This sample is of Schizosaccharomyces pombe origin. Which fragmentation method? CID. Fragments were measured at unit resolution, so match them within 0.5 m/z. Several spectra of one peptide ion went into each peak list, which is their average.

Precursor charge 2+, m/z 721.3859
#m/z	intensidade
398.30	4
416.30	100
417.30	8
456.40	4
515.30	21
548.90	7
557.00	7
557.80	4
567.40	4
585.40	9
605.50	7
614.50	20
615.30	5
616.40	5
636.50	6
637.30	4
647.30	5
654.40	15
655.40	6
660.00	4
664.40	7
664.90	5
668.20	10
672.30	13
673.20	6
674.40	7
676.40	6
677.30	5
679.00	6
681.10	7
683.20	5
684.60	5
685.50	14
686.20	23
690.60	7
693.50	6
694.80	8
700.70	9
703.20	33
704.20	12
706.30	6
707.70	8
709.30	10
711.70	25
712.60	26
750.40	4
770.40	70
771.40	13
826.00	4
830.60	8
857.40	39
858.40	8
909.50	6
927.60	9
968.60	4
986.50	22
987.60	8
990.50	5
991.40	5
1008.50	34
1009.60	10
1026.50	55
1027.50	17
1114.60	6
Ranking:
* ITLQESPGTVPSGR (prob. 99%)
Mods: none; Bonds covered: 8 of 13; Species: Schizosaccharomyces pombe; Residues the ladder does not order: I1-T2, P7-G8, P11-R14
Explained peaks: 416.30 is y4, 770.40 is y8, 1026.50 is b10, 857.40 is y9, 1008.50 is b10-H2O, 712.60 is precursor-H2O++, 986.50 is y10, 515.30 is y5, 614.50 is y12++, 1027.50 is b10 iso1, 654.40 is b6-H2O, 672.30 is b6, 771.40 is y8 iso1, 927.60 is b9, 585.40 is b5, 858.40 is y9 iso1, 987.60 is y10 iso1, 417.30 is y4 iso1, 673.20 is b6 iso1, 909.50 is b9-H2O, 1114.60 is y11, 616.40 is y6, 398.30 is y4-H2O, 567.40 is b5-H2O, 456.40 is b4, 968.60 is y10-H2O